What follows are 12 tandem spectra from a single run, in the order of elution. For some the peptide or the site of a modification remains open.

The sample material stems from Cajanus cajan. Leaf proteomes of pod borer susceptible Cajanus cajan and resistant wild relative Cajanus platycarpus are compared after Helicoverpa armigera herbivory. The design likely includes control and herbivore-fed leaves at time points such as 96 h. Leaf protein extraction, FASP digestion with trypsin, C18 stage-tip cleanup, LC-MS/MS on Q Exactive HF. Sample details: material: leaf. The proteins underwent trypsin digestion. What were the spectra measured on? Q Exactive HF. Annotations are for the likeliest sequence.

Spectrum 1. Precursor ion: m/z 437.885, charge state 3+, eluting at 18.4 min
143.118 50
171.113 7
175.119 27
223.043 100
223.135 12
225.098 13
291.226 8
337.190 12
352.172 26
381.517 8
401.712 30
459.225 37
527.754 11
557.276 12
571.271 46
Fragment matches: none
Candidate sequences: no peptide assigned

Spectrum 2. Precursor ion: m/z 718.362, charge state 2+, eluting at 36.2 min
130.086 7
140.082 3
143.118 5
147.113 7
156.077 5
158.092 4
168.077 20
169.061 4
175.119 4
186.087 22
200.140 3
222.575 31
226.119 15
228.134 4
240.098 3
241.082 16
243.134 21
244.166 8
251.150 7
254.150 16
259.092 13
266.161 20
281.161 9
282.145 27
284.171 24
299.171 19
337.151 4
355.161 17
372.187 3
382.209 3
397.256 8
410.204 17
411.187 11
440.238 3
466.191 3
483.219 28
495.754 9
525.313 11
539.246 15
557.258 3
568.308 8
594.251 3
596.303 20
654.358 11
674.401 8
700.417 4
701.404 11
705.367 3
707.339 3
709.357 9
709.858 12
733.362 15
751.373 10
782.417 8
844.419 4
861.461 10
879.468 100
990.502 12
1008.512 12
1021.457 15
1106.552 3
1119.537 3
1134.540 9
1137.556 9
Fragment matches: none
Candidate sequences: no reliable match

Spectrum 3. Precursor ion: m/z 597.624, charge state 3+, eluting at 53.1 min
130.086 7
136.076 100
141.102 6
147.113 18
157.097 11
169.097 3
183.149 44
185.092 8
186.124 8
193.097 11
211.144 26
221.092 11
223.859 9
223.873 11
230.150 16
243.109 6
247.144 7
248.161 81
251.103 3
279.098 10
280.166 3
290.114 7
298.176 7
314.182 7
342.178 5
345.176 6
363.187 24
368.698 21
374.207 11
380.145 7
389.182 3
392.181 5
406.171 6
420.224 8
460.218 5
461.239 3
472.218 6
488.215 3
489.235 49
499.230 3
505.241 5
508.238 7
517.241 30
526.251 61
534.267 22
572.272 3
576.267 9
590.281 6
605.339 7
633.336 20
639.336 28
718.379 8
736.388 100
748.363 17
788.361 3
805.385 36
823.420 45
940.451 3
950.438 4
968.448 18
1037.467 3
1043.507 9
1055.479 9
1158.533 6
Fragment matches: y_1 +K 147.113, y_2 +T 248.161, y_3 +D 363.187, y_4 +Y 526.251, y_5 +I 639.336, y_6 +P 736.388, y_6^2 368.698, y_7 +S 823.420, y_9 +GY 1043.507, y_10 +D 1158.533, b_4 420.224, b_5 +N 534.267, b_6 +V 633.336, b_7 +D 748.363, b_8 +G 805.385, b_9 +Y 968.448, b_10 +S 1055.479, y_1-17 130.086, y_2-18 230.150, y_3-18 345.176, y_4-18 508.238, y_6-18 718.379, b_5-17 517.241, b_8-17 788.361, b_9-18 950.438, b_10-18 1037.467, a_6 605.339, a_9 940.451, int. SP-28 157.097, int. PI-28 183.149, int. SP 185.092, int. YG-28 193.097, int. PI 211.144, int. YG 221.092, int. GAN 243.109, int. YS 251.103, int. YD 279.098, int. SPI-18 280.166, int. SPI 298.176, int. GANV 342.178, int. PIY 374.207, int. YDT 380.145, int. IYD 392.181, int. YGAN 406.171, int. YSPI 461.239, int. PIYD 489.235, int. PIYDT 590.281, immonium Y 136.076
Candidate sequences:
1. KYGANVDGYSPIYDTK	98%
Mods: none | Formula: C81H119N19O27 | Calculated mass: 1789.8523 Da | Explained intensity: 91% | Order not fixed by the main ion series: K1-A4

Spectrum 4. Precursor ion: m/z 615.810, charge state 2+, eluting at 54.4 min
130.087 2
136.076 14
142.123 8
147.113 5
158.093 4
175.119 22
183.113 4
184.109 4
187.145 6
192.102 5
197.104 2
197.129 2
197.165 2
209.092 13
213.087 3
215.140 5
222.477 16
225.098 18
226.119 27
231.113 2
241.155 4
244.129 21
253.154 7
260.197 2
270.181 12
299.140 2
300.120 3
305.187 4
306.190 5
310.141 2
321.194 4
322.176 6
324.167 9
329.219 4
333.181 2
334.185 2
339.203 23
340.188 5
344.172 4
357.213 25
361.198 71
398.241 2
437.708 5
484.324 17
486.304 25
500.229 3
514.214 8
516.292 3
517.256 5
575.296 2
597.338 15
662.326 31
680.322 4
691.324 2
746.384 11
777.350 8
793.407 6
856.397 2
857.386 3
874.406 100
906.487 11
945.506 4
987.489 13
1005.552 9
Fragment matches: y_1 +R 175.119, y_2 +W 361.198, y_4 +VD 575.296, y_5 +S 662.326, y_6 +D 777.350, y_7 +P 874.406, y_7^2 437.708, y_8 +L 987.489, b_2 +DK 244.129, b_3 +L 357.213, y_1-17 158.093, y_2-17 344.172, y_7-18 856.397, y_7-17 857.386, b_2-18 226.119, b_3-18 339.203, b_3-17 340.188, a_3 329.219, int. PD 213.087, int. PDS 300.120, int. PDSVD 514.214
Candidate sequences:
1. DKLPDSVDWR	99%
Mods: none | Formula: C54H83N15O18 | Calculated mass: 1229.6041 Da | Explained intensity: 57% | Order not fixed by the main ion series: D1-K2, V7-D8

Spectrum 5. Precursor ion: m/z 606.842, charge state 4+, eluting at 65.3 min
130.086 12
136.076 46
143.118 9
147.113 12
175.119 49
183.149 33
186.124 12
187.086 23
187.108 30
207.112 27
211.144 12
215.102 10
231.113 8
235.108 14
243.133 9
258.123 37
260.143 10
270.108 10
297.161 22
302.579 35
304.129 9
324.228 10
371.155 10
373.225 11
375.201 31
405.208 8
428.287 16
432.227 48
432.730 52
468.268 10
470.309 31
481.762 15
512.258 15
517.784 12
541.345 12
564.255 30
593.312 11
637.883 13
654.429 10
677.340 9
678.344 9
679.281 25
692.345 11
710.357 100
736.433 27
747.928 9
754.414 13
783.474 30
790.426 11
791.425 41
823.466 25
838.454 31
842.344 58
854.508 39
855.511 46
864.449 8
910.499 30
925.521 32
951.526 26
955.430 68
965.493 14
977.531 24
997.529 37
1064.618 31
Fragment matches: y_1 +K 147.113, y_5 375.201, y_6 +H 512.258, y_8 +PT 710.357, y_9 +K 838.454, y_10 +I 951.526, y_11 +L 1064.618, y_13^2 +PI 637.883, y_15^2 +GY 747.928, b_2 +MK 260.143, b_3 +L 373.225, y_1-17 130.086, y_2-18 186.124, y_2-17 187.108, y_8-18 692.345, int. PIL 324.228, immonium Y 136.076
Candidate sequences:
1. MKLEADKIGYPILIKPTHGGGGK at M+1	99%
Mods: none | Formula: C110H183N29O30S | Calculated mass: 2422.3406 Da | Explained intensity: 27% | Order not fixed by the main ion series: M1-K2, E4-I8, G9-Y10, P11-I12, P16-T17

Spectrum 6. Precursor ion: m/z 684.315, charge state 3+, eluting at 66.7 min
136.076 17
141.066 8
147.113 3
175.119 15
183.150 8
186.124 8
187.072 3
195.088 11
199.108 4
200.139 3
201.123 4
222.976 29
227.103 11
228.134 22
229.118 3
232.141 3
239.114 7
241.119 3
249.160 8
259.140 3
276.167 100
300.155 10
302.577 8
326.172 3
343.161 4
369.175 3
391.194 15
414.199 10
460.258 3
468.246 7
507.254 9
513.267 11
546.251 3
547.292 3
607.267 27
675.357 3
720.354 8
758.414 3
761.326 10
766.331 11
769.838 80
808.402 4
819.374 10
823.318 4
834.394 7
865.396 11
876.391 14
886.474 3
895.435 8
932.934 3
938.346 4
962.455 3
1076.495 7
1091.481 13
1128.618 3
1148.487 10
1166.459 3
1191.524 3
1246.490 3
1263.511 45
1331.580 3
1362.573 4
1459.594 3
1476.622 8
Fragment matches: y_1 +R 175.119, y_2 +T 276.167, y_3 +D 391.194, y_5 +TD 607.267, y_6 +I 720.354, y_7 +N 834.394, y_8 +Q 962.455, y_9 +N 1076.495, y_13^2 769.838, y_14^2 +V 819.374, y_15^2 +N 876.391, y_16^2 +L 932.934, b_2 +AD 187.072, b_3 +L 300.155, b_4 +N 414.199, b_5 +V 513.267, b_12 1331.580, y_2-17 259.140, y_13-17^2 761.326, int. LN-28 200.139, int. DL-28 201.123, int. LN 228.134, int. DL 229.118, int. PLD 326.172, int. DLN 343.161
Candidate sequences:
1. ADLNVPLDDNQNITDDTR plus a sodium ion in place of a proton (+21.982 Da), site not determined	90%

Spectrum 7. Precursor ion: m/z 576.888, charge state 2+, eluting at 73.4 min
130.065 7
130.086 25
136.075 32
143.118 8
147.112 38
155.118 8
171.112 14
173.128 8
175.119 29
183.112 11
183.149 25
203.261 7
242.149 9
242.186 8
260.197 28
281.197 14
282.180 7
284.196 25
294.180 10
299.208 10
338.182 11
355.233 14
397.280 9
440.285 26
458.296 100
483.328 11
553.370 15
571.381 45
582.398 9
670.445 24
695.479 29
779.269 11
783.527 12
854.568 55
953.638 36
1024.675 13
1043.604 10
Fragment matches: y_1 +K 147.112, y_2 +L 260.197, y_4 +PT 458.296, y_5 +L 571.381, y_6 +V 670.445, y_7 +L 783.527, y_8 +A 854.568, y_9 +V 953.638, y_10 +A 1024.675, b_3 +KAV 299.208, b_5 +AL 483.328, b_6 +V 582.398, b_7 +L 695.479, y_1-17 130.086, y_2-18 242.186, y_4-18 440.285, y_5-18 553.370, b_2-17 183.112, b_3-18 281.197, b_3-17 282.180, int. AV-28 143.118, int. AV 171.112, int. AVA 242.149, int. VAL 284.196, int. AVAL 355.233, int. ALVL 397.280
Candidate sequences:
1. KAVALVLPTLK	99%
Mods: none | Formula: C55H101N13O13 | Calculated mass: 1151.7642 Da | Explained intensity: 79% | Order not fixed by the main ion series: P8-T9

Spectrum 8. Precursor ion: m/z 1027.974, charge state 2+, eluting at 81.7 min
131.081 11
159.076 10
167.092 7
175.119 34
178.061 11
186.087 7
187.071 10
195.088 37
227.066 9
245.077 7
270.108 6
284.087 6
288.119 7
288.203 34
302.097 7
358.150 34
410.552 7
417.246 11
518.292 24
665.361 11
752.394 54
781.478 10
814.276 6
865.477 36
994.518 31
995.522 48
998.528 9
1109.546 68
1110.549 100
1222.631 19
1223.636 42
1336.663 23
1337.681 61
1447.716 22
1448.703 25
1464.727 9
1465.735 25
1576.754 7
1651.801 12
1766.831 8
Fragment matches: y_1 +R 175.119, y_2 +L 288.203, y_3 +E 417.246, y_4 +T 518.292, y_5 +F 665.361, y_6 +S 752.394, y_7 +L 865.477, y_8 +E 994.518, y_9 +D 1109.546, y_10 +I 1222.631, y_11 +N 1336.663, y_12 +Q 1464.727, b_2 +SA 159.076, b_3 +E 288.119, y_12-17 1447.716, y_13-17 1576.754, b_3-18 270.108, a_2 131.081, int. GE 187.071, int. ED-18 227.066, int. ED 245.077, int. EDG-18 284.087, int. EDG 302.097, y_8+i 995.522, y_9+i 1110.549, y_10+i 1223.636, y_12+i 1465.735
Candidate sequences:
1. SAEDGEQNIDELSFTELR at M+2	99%
Mods: none | Formula: C85H133N23O36 | Calculated mass: 2051.9284 Da | Explained intensity: 74% | Order not fixed by the main ion series: S1-A2, D4-E6

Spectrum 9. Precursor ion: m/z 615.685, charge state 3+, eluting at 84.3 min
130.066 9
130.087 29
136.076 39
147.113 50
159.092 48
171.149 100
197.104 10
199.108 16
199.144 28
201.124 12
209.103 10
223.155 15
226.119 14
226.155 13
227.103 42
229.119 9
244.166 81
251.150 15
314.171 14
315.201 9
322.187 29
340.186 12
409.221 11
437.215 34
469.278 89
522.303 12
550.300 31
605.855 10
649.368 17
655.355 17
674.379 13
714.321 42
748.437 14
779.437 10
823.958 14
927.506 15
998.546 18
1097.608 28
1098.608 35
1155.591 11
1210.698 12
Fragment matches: y_1 +K 147.113, y_2 +P 244.166, y_3 +A 315.201, y_5 +PG 469.278, y_6 +W 655.355, y_8 +SK[+57.0215] 927.506, y_9 +A 998.546, y_10 +V 1097.608, y_11 +L 1210.698, y_11^2 605.855, y_12^2 +H 674.379, y_15^2 +DLA 823.958, b_2 +VV 199.144, b_3 +D 314.171, b_7 748.437, y_1-17 130.087, y_2-18 226.155, a_2 171.149, int. DL-28 201.124, int. AH 209.103, int. HL-28 223.155, int. PGA 226.119, int. DL 229.119, int. HL 251.150, int. LAH 322.187, int. DLAH 437.215, immonium W 159.092, y_10+i 1098.608
Candidate sequences:
1. VVDLAHLVASK[+57.0215]WPGAPK	75%

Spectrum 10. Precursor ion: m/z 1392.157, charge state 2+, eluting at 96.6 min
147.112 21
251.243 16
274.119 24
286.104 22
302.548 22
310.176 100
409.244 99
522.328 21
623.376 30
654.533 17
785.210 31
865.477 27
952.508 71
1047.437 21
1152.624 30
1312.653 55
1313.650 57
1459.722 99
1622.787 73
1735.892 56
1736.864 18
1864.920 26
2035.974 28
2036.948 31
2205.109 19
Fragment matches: y_1 +K 147.112, y_2 +Y 310.176, y_3 +V 409.244, y_4 +I 522.328, y_5 +T 623.376, y_7 +NQ 865.477, y_8 +S 952.508, y_10 +SL 1152.624, y_11 +C[+57.0215] 1312.653, y_12 +F 1459.722, y_13 +Y 1622.787, y_15 +EL 1864.920, y_17 +GN 2035.974, b_10 1047.437, int. SW 274.119, y_11+i 1313.650
Candidate sequences:
1. AVSSESWGNELYFC[+57.0215]SLSNQTIVYK at M+1	99%
Mods: carbamidomethylation on C14 | Formula: C124H184N30O41S | Calculated mass: 2781.2956 Da | Explained intensity: 77% | Order not fixed by the main ion series: A1-W7, G8-N9, S15-L16, N18-Q19

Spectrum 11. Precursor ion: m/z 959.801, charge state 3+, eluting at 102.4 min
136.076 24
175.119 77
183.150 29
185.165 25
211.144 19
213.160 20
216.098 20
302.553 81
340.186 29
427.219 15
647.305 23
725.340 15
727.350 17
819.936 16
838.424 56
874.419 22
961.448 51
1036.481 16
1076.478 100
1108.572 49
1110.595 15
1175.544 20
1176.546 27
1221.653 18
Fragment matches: y_1 +R 175.119, y_6 727.350, y_7 +F 874.419, y_8 +S 961.448, y_9 +D 1076.478, y_10 +V 1175.544, b_2 +LV 213.160, a_2 185.165, int. PL-28 183.150, int. PL 211.144, int. NT 216.098, int. PLE 340.186, int. PLES 427.219, immonium Y 136.076, y_10+i 1176.546
Candidate sequences:
1. LVFASESPVPLESENTVDSFNAYGFR at M+2	90%
Mods: none | Formula: C130H191N31O43 | Calculated mass: 2874.3712 Da | Explained intensity: 63% | Order not fixed by the main ion series: L1-V2, F3-T16, N21-F25

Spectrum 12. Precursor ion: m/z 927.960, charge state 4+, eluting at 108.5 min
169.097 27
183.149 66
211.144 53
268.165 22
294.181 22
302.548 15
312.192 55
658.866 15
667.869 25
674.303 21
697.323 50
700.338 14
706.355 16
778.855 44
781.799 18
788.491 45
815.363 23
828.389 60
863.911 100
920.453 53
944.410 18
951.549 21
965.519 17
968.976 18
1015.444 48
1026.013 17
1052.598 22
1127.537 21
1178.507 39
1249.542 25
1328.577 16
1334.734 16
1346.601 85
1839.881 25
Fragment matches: y_8 700.338, y_9 +D 815.363, y_10 +E 944.410, y_11 +A 1015.444, y_12 +Y 1178.507, y_13 +A 1249.542, y_14 +P 1346.601, b_10 1127.537, b_12^2 +HE 697.323, b_13^2 +Y 778.855, b_14^2 +V 828.389, b_15^2 +A 863.911, b_16 +L 1839.881, b_16^2 920.453, b_17^2 +P 968.976, y_14-18 1328.577, int. PA 169.097, int. LP-28 183.149, int. LP 211.144, int. PLT-18 294.181, int. PLT 312.192
Candidate sequences:
1. TVDDGIHELFHEYVALPLPLTPAYAEDGGAGSHSK at M+2	90%
Mods: none | Formula: C167H248N42O54 | Calculated mass: 3705.7951 Da | Explained intensity: 76% | Order not fixed by the main ion series: T1-F10, H11-E12, L18-T21, G28-K35